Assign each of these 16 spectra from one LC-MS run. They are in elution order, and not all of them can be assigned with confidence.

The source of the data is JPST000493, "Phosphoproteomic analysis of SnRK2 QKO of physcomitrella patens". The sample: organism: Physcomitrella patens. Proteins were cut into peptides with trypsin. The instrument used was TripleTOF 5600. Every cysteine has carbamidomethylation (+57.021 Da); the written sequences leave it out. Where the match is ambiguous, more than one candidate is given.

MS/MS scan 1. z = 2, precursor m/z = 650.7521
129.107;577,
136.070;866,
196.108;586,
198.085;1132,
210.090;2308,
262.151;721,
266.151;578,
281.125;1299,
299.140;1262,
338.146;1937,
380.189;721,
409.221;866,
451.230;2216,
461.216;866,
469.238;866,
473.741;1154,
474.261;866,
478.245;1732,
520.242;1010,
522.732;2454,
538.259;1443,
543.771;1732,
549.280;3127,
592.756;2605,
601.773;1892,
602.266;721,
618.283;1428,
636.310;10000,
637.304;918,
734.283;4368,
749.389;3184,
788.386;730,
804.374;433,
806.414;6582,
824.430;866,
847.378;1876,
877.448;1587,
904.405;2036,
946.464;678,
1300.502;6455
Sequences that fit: {"GTS(ph)AGLSAS(ph)FSR": 0.70, "GT(ph)SAGLSAS(ph)FSR": 0.25}
Peak annotations for the leading candidate:
262.151  y2
299.140  b4-98
409.221  y3
469.238  b6-98
478.245  y4-98
522.732  y10-98(2+)
549.280  y5-98
601.773  precursor-98(2+)
636.310  y6-98
734.283  y6
749.389  y7-98
806.414  y8-98
847.378  y7
877.448  y9-98
904.405  y8
1300.502  precursor

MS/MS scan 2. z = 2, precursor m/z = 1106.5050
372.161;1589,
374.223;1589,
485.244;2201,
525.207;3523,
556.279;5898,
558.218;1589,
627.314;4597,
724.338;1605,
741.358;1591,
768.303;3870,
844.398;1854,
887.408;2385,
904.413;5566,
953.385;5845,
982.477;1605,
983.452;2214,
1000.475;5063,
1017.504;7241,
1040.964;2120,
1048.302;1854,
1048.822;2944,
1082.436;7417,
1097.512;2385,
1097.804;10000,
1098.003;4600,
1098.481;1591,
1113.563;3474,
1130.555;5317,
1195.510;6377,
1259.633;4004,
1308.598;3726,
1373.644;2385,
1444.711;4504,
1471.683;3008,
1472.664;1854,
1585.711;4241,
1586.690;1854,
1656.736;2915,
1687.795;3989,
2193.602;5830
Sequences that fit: {"NEQLAANYLLENANEYDDL": 0.99}
Mods: none
Precursor error: -0.6 ppm
Backbone bonds with an ion: 11 of 18
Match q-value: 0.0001
Peak annotations:
485.244  b4
556.279  b5
627.314  b6
724.338  b7-17
741.358  b7
768.303  y6
904.413  b8
953.385  y8
1000.475  b9-17
1017.504  b9
1082.436  y9
1097.512  precursor-18(2+)
1098.003  precursor-17(2+)
1113.563  b10-17
1195.510  y10
1259.633  b11
1308.598  y11
1373.644  b12
1444.711  b13
1471.683  y12
1585.711  y13
1656.736  y14
1687.795  b15

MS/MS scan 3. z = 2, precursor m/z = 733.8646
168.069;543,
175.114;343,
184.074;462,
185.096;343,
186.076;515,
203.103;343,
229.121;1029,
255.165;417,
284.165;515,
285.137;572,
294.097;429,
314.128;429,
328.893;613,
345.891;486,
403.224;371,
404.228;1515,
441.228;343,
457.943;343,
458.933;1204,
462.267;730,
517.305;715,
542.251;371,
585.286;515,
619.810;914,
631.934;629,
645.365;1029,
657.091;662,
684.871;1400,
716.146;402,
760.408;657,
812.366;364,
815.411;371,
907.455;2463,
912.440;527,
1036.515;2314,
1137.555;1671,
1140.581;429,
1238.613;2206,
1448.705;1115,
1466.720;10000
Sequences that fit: {"VETTEFDQLGTAR": 0.90}
Mods: none
Precursor error: +6.6 ppm
Backbone bonds with an ion: 8 of 12
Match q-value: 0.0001
Peak annotations:
229.121  b2
404.228  y4
517.305  y5
542.251  b5-18
619.810  y11(2+)
645.365  y6
760.408  y7
907.455  y8
1036.515  y9
1137.555  y10
1238.613  y11
1466.720  precursor

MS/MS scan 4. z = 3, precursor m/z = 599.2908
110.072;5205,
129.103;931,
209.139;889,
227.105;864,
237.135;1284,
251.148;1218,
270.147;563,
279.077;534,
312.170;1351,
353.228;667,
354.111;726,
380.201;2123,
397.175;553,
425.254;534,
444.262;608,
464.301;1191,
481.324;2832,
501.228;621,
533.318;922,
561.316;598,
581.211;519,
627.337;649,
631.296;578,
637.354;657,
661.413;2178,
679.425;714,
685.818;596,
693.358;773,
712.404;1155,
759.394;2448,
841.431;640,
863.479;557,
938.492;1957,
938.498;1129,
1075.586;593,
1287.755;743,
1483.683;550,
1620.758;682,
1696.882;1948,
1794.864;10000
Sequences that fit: {"IHWHGKWTT(ph)KEHR": 0.35, "IHWHGKWT(ph)TKEHR": 0.25}
Peak annotations for the leading candidate:
110.072  imm(H)
251.148  b2
380.201  b6(2+)
759.394  b6

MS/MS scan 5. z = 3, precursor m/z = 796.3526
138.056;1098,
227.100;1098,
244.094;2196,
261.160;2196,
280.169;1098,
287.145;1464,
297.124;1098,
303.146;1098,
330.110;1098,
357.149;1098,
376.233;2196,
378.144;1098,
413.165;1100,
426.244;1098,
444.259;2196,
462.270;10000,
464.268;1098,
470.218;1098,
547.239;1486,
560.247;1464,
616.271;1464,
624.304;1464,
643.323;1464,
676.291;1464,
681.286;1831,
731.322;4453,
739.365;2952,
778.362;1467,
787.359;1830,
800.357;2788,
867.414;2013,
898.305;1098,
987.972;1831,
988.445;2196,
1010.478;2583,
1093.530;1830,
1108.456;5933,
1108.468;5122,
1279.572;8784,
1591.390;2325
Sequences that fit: {"ADPEPPSASIADGAPLS(ph)PSNGDNK": 0.90}
Mods: phosphorylation on S17
Precursor error: +1.4 ppm
Backbone bonds with an ion: 6 of 23
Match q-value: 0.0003
Peak annotations:
244.094  ADG internal
261.160  y2
378.144  PLS(ph) internal
413.165  b4
547.239  y5
616.271  y6-18
676.291  y13(2+)
731.322  y7
800.357  y8-98
1010.478  y10-98
1108.468  y10
1279.572  b14

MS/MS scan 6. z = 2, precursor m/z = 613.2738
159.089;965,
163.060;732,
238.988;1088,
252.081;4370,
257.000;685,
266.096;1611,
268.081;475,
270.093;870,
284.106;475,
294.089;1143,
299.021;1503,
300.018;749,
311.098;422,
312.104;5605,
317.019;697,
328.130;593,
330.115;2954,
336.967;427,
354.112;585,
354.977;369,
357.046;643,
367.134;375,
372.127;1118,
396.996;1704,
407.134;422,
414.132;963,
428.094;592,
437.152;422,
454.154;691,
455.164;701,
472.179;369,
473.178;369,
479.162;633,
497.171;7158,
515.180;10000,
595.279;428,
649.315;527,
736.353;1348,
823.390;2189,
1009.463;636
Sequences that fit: {"ESWSSMEEIK": 0.90}
Mods: none
Precursor error: -0.2 ppm
Backbone bonds with an ion: 4 of 9
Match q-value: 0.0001
Peak annotations:
159.089  imm(W)
472.179  b4-18
649.315  y5
736.353  y6
823.390  y7
1009.463  y8

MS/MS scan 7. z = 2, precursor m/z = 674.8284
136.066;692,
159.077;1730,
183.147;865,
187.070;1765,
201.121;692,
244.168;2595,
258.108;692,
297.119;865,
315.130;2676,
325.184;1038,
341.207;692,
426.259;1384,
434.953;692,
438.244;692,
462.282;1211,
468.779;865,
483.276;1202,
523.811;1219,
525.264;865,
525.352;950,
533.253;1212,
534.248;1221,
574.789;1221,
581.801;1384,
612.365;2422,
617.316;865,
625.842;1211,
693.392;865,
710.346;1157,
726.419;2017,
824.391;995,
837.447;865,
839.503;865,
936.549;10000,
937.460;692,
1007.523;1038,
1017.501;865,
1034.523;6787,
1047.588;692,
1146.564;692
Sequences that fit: {"GEQPLNSVS(ph)LPK": 0.55, "GEQPLNS(ph)VSLPK": 0.40}
Peak annotations for the leading candidate:
159.077  a2
187.070  b2
244.168  y2
258.108  EQ internal
297.119  b3-18
315.130  b3
325.184  PLN internal
468.779  y9-98(2+)
525.264  b5
581.801  y10(2+)
612.365  y6-98
625.842  precursor-98(2+)
710.346  y6
726.419  y7-98
824.391  y7
839.503  y8-98
936.549  y9-98
937.460  y8
1007.523  b10-98
1017.501  y9-17
1034.523  y9

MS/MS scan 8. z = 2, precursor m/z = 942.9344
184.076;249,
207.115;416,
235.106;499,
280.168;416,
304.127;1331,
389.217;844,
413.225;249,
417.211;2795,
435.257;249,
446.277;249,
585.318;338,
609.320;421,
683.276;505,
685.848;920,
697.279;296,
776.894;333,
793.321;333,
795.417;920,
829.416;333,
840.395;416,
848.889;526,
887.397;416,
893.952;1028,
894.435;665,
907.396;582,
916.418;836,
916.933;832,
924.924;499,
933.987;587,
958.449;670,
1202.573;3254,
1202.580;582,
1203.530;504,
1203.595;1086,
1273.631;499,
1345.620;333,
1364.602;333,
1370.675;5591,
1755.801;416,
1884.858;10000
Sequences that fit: {"SFS(ph)LPAPFYGESSLFR": 0.85}
Mods: phosphorylation on S3
Precursor error: +2.5 ppm
Backbone bonds with an ion: 5 of 15
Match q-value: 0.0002
Peak annotations:
207.115  a2
235.106  b2
304.127  b3-98
417.211  b4-98
683.276  b6
685.848  y12(2+)
776.894  y14-98(2+)
829.416  b8-98
893.952  precursor-98(2+)
958.449  y8
1202.580  y10
1273.631  y11
1370.675  y12
1884.858  precursor

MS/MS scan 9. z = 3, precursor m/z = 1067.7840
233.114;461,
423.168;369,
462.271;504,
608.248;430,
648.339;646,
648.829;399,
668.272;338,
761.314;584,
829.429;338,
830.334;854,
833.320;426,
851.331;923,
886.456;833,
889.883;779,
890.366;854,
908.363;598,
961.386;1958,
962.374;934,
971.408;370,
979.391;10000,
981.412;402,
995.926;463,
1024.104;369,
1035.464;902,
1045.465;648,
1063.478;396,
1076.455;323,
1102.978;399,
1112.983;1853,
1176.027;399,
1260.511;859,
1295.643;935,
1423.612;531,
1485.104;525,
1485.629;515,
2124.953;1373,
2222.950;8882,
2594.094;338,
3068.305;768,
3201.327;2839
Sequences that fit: {"MYQGGAGGEGAPPSYGGSDS(ph)PPSGAGPKIEEVD": 0.70, "MYQGGAGGEGAPPSYGGS(ph)DSPPSGAGPKIEEVD": 0.15}
Peak annotations for the leading candidate:
233.114  y2
423.168  b3
608.248  b6
648.339  y13(2+)
829.429  y7
833.320  b9-18
851.331  b9
886.456  y8
889.883  y18(2+)
908.363  b10
961.386  b11-18
962.374  b11-17
971.408  y19(2+)
979.391  b11
1024.104  y32(3+)
1076.455  b12
1102.978  y22-18(2+)
1176.027  y24(2+)
1260.511  b14
1295.643  y13
1423.612  b15
1485.104  b31(2+)
2124.953  y22-98
2222.950  y22
2594.094  y27
3068.305  b32
3201.327  precursor

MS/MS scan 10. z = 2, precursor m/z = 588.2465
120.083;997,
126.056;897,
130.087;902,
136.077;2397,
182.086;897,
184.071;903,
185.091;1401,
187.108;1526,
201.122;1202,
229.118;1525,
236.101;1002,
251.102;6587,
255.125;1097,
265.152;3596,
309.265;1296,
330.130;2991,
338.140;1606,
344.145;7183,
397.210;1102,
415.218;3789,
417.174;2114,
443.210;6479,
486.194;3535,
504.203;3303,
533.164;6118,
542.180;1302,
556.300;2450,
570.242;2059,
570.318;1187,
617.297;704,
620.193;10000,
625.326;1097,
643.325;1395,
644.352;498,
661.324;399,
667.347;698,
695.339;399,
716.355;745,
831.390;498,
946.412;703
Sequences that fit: {"IDDVISPSS(ph)Y": 0.90, "IDDVISPS(ph)SY": 0.05}
Mods: phosphorylation on S9
Precursor error: -0.9 ppm
Backbone bonds with an ion: 5 of 9
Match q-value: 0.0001
Peak annotations for the leading candidate:
136.077  imm(Y)
185.091  SP internal
201.122  a2
229.118  b2
251.102  y2-98
330.130  DDV internal
338.140  y3-98
344.145  b3
415.218  a4
443.210  b4
533.164  y4
556.300  b5
620.193  y5
625.326  b6-18
643.325  b6

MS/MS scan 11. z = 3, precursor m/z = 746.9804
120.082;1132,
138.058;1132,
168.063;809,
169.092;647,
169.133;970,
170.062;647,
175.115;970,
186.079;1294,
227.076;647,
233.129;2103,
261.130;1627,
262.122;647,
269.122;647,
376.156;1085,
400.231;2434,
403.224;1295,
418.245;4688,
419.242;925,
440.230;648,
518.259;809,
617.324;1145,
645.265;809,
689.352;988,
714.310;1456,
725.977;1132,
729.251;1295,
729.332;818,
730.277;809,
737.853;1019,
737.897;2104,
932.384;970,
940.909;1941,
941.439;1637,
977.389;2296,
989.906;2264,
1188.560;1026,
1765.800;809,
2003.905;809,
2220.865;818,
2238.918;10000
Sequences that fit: {"M(ox)LDYEERPES(ph)FEVDVER": 0.90}
Mods: oxidation on M1 and phosphorylation on S10
Precursor error: +0.3 ppm
Backbone bonds with an ion: 5 of 16
Peak annotations:
120.082  imm(F)
233.129  a2
261.130  b2
376.156  b3
403.224  y3
518.259  y4
617.324  y5
714.310  precursor-98(3+)
729.332  y6-17
932.384  y14(2+)
940.909  y15-98(2+)
989.906  y15(2+)
1188.560  y10-98
1765.800  y14-98
2238.918  precursor

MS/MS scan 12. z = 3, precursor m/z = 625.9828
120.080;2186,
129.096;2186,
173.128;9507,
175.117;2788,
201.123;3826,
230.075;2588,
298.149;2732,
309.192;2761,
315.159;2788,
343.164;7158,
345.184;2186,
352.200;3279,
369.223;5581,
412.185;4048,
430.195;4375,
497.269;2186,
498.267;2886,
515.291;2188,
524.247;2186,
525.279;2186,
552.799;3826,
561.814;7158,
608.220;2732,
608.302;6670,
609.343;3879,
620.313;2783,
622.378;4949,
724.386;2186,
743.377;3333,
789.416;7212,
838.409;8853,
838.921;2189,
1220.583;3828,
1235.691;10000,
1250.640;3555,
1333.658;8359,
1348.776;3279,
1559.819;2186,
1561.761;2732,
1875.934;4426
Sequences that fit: {"SLNDIISSGLSS(ph)PRPPR": 0.80, "SLNDIISSGLS(ph)SPRPPR": 0.10}
Peak annotations for the leading candidate:
173.128  a2
175.117  y1
201.123  b2
230.075  ND internal
352.200  y3-17
369.223  y3
412.185  b4-18
430.195  b4
561.814  y11-98(2+)
620.313  precursor-17(3+)
622.378  y5
789.416  y15-98(2+)
838.409  y15(2+)
1220.583  y11
1235.691  y12-98
1333.658  y12
1348.776  y13-98
1561.761  y14
1875.934  precursor

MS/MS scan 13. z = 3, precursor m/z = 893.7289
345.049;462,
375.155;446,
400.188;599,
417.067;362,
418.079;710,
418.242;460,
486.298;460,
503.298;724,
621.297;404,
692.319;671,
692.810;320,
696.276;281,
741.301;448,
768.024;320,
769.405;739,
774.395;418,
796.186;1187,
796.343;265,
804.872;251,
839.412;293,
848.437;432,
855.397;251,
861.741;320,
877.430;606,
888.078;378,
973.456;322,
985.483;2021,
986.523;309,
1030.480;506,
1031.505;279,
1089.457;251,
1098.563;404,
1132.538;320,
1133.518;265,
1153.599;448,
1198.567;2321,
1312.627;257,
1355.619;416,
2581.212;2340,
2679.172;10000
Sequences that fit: {"RGADGGFIMSAS(ph)HNPAGPEEDWGIK": 0.45, "RGADGGFIMS(ph)ASHNPAGPEEDWGIK": 0.40}
Peak annotations for the leading candidate:
400.188  b4
503.298  y4
692.319  b14-98(2+)
741.301  b14(2+)
774.395  b8
804.872  b17-98(2+)
973.456  y8
1030.480  y9
1132.538  b12-98
1198.567  y11
1312.627  y12
2679.172  precursor

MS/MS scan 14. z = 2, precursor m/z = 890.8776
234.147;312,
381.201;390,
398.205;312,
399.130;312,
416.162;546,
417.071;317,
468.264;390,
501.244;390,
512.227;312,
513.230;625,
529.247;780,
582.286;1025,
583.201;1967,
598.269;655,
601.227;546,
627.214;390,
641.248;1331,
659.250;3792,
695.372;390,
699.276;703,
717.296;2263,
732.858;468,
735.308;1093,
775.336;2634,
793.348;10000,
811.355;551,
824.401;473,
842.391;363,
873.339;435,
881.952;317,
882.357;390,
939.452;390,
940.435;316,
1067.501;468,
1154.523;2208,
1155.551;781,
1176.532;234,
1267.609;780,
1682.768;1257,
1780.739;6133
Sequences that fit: {"S(ph)MSQLSQDEINSFSK": 0.55, "SMS(ph)QLSQDEINSFSK": 0.45}
Peak annotations for the leading candidate:
234.147  y2
416.162  b4-98
529.247  b5-98
582.286  y5
627.214  b5
695.372  y6
732.858  y13-18(2+)
824.401  y7
882.357  precursor-17(2+)
939.452  y8
1067.501  y9
1154.523  y10
1267.609  y11
1780.739  precursor

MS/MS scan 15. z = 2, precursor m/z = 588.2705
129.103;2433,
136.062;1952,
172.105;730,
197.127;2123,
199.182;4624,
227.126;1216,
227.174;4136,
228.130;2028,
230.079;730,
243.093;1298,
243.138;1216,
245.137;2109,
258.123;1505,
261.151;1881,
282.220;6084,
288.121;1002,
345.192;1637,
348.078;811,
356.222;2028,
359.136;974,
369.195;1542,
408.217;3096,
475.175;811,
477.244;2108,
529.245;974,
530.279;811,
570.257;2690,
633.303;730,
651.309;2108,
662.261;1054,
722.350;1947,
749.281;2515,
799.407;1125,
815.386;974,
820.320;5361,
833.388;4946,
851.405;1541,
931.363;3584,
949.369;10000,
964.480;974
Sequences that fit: {"ILEASSS(ph)FKGG": 0.85, "ILEASS(ph)SFKGG": 0.10}
Mods: phosphorylation on S7
Precursor error: -0.6 ppm
Backbone bonds with an ion: 6 of 10
Peak annotations for the leading candidate:
199.182  a2
227.174  b2
261.151  y3
356.222  b3
408.217  y4
477.244  y5-98
651.309  y7-98
662.261  y6
722.350  y8-98
749.281  y7
820.320  y8
851.405  y9-98
931.363  y9-18
949.369  y9
964.480  y10-98

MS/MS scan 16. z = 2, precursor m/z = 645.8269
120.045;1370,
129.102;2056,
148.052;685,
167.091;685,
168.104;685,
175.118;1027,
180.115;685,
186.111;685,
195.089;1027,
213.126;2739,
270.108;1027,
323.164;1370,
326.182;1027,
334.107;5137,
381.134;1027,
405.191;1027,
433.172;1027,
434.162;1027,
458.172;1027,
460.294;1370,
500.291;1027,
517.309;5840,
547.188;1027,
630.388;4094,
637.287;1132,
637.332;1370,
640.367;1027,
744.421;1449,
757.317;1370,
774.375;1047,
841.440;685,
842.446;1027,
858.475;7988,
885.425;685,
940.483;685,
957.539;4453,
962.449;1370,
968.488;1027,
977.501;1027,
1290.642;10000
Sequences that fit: {"ADM(ox)VNNLGTIAR": 0.99}
Mods: oxidation on M3
Precursor error: -0.4 ppm
Backbone bonds with an ion: 7 of 11
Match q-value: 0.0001
Peak annotations:
175.118  y1
270.108  b3-64
334.107  b3
433.172  b4
460.294  y4
500.291  y5-17
517.309  y5
630.388  y6
744.421  y7
757.317  b7-17
841.440  y8-17
858.475  y8
957.539  y9
1290.642  precursor